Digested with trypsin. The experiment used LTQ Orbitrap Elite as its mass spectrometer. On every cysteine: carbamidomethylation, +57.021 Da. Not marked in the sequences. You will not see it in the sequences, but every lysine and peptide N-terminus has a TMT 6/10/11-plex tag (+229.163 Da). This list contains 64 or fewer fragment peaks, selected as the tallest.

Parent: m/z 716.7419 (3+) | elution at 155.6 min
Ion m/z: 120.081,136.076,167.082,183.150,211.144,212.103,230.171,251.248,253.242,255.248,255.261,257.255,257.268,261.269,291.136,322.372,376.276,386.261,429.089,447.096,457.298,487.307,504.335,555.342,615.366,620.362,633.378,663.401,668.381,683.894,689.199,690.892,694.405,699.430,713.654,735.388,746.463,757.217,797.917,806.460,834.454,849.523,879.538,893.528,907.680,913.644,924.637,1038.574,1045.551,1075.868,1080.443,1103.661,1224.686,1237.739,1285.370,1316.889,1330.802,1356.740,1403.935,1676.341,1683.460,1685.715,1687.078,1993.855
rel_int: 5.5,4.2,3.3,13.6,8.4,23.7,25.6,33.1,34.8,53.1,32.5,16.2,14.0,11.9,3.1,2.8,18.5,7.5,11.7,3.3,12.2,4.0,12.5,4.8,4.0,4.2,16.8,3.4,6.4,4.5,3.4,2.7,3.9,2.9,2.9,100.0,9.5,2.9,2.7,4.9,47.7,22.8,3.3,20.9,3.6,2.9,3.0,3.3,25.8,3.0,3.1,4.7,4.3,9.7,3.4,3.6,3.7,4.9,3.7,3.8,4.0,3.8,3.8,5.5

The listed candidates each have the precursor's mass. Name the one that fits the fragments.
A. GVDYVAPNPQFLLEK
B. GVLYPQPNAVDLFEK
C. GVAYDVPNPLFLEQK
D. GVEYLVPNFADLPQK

C fits best. b and y ions with a match: 5 for A, 2 for B, 12 for C and 3 for D.

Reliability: secure
Ion assignments:
y1	376.276
y2	504.335
y3	633.378
y4	746.463
y5	893.528
y7	1103.661
b2	386.261
b3	457.298
b4	620.362
b5	735.388
b6	834.454
b8	1045.551
y2-NH3	487.307
y3-H2O	615.366
a6	806.460
int PL-CO	183.150
int PL	211.144
int PN	212.103
immonium F	120.081
immonium Y	136.076
tag ion	230.171